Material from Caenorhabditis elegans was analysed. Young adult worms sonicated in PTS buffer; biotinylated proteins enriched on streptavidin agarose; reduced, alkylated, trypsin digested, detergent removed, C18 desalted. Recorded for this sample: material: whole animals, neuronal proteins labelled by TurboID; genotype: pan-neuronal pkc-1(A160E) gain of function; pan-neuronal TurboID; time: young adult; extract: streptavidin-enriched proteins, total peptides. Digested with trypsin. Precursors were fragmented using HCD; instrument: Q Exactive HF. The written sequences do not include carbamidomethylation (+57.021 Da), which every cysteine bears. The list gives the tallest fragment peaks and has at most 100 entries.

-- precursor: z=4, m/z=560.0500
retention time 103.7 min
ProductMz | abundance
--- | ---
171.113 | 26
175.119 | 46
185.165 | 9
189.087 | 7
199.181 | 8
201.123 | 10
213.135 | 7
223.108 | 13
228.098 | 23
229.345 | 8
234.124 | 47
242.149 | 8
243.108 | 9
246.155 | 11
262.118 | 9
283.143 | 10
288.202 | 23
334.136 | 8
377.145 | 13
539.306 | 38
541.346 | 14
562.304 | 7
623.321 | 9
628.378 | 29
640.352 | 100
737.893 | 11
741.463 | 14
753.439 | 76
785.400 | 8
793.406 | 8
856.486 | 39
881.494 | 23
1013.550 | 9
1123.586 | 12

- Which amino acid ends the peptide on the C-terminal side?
  Arginine, written R.

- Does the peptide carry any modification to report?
  No, there is none to report.

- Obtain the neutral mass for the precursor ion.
  With 1.00728 as the proton mass, (m/z − 1.00728) × 4 = 2236.171 Da.

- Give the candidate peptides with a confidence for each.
  #1 LGTSYLQHTLNQQLTNHIR	near certain

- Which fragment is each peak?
  m/z 175.119: y1 +R
m/z 288.202: y2 +I
m/z 213.135: y3++ +H
m/z 539.306: y4 +N
m/z 640.352: y5 +T
m/z 753.439: y6 +L
m/z 881.494: y7 +Q
m/z 1123.586: y9 +NQ
m/z 562.304: y9++
m/z 737.893: y12++ +HTL
m/z 171.113: b2 +LG
m/z 623.321: y5-NH3
m/z 793.406: y13-NH3++
m/z 189.087: internal-TS
m/z 242.149: internal-LQ
m/z 243.108: internal-NQ

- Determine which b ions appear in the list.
  b2.